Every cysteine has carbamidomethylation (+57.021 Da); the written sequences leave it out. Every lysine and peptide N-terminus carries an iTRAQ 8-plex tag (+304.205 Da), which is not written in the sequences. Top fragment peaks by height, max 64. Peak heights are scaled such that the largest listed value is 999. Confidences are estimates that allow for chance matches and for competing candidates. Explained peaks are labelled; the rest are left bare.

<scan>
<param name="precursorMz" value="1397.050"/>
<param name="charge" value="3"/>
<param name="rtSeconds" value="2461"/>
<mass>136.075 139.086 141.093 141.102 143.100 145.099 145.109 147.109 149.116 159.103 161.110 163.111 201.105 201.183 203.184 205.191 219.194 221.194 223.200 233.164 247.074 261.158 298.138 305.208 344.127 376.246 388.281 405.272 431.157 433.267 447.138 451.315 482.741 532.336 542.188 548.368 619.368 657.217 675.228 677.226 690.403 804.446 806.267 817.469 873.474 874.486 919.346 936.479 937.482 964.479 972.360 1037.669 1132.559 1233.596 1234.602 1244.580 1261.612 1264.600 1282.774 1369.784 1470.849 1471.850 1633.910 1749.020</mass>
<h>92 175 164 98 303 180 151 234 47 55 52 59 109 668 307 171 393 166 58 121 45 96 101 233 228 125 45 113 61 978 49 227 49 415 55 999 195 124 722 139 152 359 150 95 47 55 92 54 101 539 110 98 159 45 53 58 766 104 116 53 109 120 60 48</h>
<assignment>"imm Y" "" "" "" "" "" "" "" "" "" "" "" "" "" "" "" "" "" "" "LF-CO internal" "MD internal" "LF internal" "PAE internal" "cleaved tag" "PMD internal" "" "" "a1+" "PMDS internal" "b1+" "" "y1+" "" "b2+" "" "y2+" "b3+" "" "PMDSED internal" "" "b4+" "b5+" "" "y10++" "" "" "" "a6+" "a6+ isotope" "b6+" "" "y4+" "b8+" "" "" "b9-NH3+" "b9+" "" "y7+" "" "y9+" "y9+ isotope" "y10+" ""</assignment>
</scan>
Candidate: QVSANCPAEPMDSEDMLFILYTSGSTGKPK selected as M+3 [90%]
Molecular formula: C161[13C]21H293N44[15N]3O58S3 | Theoretical neutral mass: 4185.1200 Da | Backbone bonds with an ion: 14 of 29 | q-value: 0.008 | Source protein: Acetyl-coenzyme A synthetase (acsA, B0JJ36) | Taxon: Microcystis aeruginosa | Measured neutral mass: 4188.128 Da (M+3 peak) | Stretches of unproven order: P7-A8, P10-L20, T22-S23, G24-T26, G27-K28

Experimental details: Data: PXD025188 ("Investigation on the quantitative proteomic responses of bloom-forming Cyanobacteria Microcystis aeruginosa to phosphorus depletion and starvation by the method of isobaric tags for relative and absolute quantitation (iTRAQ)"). The sample derives from Microcystis aeruginosa. Digestion was done with trypsin. Instrument: Q Exactive HF; fragmentation: HCD.